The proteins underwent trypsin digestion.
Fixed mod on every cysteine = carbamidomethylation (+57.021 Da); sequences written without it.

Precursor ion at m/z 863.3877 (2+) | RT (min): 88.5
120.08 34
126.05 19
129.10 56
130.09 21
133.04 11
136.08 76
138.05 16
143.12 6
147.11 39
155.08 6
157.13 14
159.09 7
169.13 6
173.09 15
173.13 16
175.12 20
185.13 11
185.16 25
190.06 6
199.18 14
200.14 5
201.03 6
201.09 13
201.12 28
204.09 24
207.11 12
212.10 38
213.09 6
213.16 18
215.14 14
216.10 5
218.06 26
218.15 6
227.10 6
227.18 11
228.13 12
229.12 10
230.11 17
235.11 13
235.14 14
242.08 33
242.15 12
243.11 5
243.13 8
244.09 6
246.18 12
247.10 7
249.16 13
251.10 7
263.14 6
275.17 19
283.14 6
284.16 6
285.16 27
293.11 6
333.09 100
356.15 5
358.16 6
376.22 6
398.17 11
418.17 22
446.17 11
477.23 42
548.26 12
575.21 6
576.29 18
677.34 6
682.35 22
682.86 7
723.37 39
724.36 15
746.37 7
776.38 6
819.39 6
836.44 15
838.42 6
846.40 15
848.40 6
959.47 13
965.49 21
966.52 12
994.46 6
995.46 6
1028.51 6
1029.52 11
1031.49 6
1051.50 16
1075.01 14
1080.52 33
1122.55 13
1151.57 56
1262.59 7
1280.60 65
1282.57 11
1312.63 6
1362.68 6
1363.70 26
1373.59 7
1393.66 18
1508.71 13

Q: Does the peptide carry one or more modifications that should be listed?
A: Negative.

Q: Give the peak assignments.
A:
* 120.08 = immonium F
* 129.10 = y_1-H2O
* 130.09 = y_1-NH3
* 133.04 = immonium C(cam)
* 147.11 = y_1
* 190.06 = a_2
* 200.14 = y_2-H2O
* 201.12 = y_2-NH3
* 218.06 = b_2
* 218.15 = y_2
* 244.09 = internal DGA
* 275.17 = y_3
* 333.09 = b_3
* 418.17 = a_4
* 446.17 = b_4
* 477.23 = y_5
* 575.21 = b_5
* 576.29 = y_6
* 723.37 = y_7
* 836.44 = y_8
* 965.49 = y_9
* 1080.52 = y_10
* 1151.57 = y_11
* 1262.59 = y_12-H2O
* 1280.60 = y_12
* 1393.66 = y_13
* 1508.71 = y_14

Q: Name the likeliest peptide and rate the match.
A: GCDIEADEIFVSDGAK
Estimated confidence: 99%

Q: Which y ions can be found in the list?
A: y1, y2, y3, y5, y6, y7, y8, y9, y10, y11, y12, y13 and y14.

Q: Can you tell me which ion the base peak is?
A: The ion b_3 accounts for m/z 333.09: the first 3 residues (GCD), charge 1+.